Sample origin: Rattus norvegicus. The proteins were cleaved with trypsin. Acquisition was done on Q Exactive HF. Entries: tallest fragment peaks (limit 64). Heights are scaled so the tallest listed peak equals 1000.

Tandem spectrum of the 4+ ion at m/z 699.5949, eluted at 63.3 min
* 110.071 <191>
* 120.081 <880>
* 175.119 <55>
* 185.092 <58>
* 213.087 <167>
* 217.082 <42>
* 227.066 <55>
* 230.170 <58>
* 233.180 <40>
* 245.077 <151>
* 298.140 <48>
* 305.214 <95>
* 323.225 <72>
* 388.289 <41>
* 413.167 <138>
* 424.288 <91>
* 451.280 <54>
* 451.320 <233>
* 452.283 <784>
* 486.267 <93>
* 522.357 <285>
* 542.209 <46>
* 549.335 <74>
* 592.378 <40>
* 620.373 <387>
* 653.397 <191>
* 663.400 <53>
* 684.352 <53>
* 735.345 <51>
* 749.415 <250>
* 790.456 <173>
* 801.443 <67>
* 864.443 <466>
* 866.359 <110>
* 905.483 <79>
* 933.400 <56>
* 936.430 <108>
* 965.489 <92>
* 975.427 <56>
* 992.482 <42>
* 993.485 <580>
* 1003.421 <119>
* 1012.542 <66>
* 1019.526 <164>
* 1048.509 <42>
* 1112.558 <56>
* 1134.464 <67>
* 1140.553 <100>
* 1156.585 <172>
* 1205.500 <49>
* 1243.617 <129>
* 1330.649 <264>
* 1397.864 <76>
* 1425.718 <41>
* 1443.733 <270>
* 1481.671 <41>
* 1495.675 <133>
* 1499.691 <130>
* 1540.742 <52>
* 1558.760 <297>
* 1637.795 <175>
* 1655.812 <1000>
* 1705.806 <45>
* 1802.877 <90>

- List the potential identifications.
  [TMTpro]-FPAEDEFPDLSSHNN[Deamidated]HMAK[TMTpro]
Conf.: probable, 95%

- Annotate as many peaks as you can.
  110.071 Imm-H
120.081 Imm-F
185.092 int PD-CO
213.087 int PD
217.082 int ED-CO
227.066 int ED-H2O
245.077 int ED
298.140 int PAE
305.214 intact tag
413.167 int PAED
424.288 a(1)
451.320 y(1)
452.283 b(1)
522.357 y(2)
542.209 int PAEDE
549.335 b(2)
592.378 a(3)
620.373 b(3)
653.397 y(3)
749.415 b(4)
790.456 y(4)
864.443 b(5)
905.483 y(5)
965.489 a(6)
993.485 b(6)
1019.526 y(6)
1112.558 a(7)
1140.553 b(7)
1156.585 y(7)
1243.617 y(8)
1330.649 y(9)
1425.718 y(10)-H2O
1443.733 y(10)
1540.742 y(11)-H2O
1558.760 y(11)
1637.795 y(12)-H2O
1655.812 y(12)
1802.877 y(13)

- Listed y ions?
  y1, y2, y3, y4, y5, y6, y7, y8, y9, y10, y11, y12 and y13.

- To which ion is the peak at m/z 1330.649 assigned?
  That's y(9) at m/z 1330.649, in other words the last 9 residues (SSHNNHMAK), charge 1+.

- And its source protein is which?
  Creatine kinase B-type (Ckb, P07335), residues 14 to 32.